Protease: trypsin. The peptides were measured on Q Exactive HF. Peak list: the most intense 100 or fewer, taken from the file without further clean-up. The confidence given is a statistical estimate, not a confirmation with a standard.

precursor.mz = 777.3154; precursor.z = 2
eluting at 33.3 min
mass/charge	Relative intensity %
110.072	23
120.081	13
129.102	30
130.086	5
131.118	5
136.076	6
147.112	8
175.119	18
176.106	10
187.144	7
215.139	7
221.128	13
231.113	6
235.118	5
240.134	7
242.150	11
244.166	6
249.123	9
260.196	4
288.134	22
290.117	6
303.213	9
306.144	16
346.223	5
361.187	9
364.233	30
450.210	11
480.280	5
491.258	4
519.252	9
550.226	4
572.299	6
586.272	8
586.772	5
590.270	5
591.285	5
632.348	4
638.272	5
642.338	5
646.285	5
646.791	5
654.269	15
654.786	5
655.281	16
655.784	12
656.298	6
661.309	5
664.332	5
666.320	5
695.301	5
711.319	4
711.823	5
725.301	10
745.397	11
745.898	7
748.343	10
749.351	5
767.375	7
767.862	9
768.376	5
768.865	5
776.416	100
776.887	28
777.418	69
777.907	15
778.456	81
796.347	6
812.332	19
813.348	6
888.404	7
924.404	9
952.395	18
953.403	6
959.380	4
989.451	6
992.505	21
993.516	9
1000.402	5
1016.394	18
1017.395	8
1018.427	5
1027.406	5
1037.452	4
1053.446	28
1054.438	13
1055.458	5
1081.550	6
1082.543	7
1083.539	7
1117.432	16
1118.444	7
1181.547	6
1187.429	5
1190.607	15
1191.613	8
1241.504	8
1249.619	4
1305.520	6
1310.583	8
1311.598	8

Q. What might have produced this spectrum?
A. FTGMTGM[+15.9949]SAGM[+15.9949]GSMR
Confidence: highly likely, 95%

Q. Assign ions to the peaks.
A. {"1053.446": "y11-CH4SO", "288.134": "b3-H2O", "812.332": "y8", "175.119": "y1", "1016.394": "y10", "952.395": "y10-CH4SO", "306.144": "b3", "1117.432": "y11", "654.269": "y6", "221.128": "a2", "120.081": "Imm-F", "450.210": "y4", "748.343": "y8-CH4SO", "725.301": "y7", "249.123": "b2", "1241.504": "y13-CH4SO", "1017.395": "y10 M+1", "1118.444": "y11 M+1", "290.117": "internal TGM", "231.113": "b2-H2O", "1305.520": "y13", "953.403": "y10-CH4SO M+1", "661.309": "y7-CH4SO", "590.270": "y6-CH4SO", "749.351": "y8-CH4SO M+1", "550.226": "y11-H2O^2", "959.380": "y9"}

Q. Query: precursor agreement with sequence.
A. The m/z calculates to 777.3144, so the error is +1.3 ppm.

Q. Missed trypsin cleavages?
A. It has none.